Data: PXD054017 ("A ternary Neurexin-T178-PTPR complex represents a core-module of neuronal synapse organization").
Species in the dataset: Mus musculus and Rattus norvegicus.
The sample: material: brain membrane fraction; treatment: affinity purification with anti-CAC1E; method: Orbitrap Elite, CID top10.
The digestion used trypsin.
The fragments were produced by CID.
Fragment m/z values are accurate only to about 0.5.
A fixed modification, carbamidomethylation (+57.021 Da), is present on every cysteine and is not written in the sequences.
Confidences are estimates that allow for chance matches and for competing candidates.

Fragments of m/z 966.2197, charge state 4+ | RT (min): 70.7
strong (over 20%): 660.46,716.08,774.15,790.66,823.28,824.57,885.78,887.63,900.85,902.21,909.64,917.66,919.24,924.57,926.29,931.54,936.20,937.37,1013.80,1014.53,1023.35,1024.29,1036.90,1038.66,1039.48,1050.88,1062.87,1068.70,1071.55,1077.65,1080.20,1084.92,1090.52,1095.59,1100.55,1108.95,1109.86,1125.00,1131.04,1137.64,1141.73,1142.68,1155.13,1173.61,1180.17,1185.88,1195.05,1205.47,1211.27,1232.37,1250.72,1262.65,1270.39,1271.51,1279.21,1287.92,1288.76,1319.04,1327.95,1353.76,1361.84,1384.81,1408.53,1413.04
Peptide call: KGGVNGLTGDLEFGEN[+0.9840]GGNPNVHFEILGTNYGEELGR
Match probability: 20%
Other candidates: KGGVNGLTGDLEFGENGGNPN[+0.9840]VHFEILGTNYGEELGR - 20%; KGGVNGLTGDLEFGENGGN[+0.9840]PNVHFEILGTNYGEELGR - 20%; KGGVN[+0.9840]GLTGDLEFGENGGNPNVHFEILGTNYGEELGR - 15%; anything else - 25%
Peak identities (best match): [(660.46, "y6"), (823.28, "y7"), (885.78, "b26+++"), (909.64, "b19++"), (937.37, "y8"), (1023.35, "y18++"), (1038.66, "y9"), (1077.65, "y10-H2O"), (1080.20, "y19++"), (1095.59, "y10"), (1108.95, "y20++"), (1141.73, "b12"), (1142.68, "b12 iso1"), (1195.05, "y22++"), (1211.27, "b35+++"), (1271.51, "b25++ or b13-NH3"), (1287.92, "y24++"), (1327.95, "b26++"), (1413.04, "b28++")]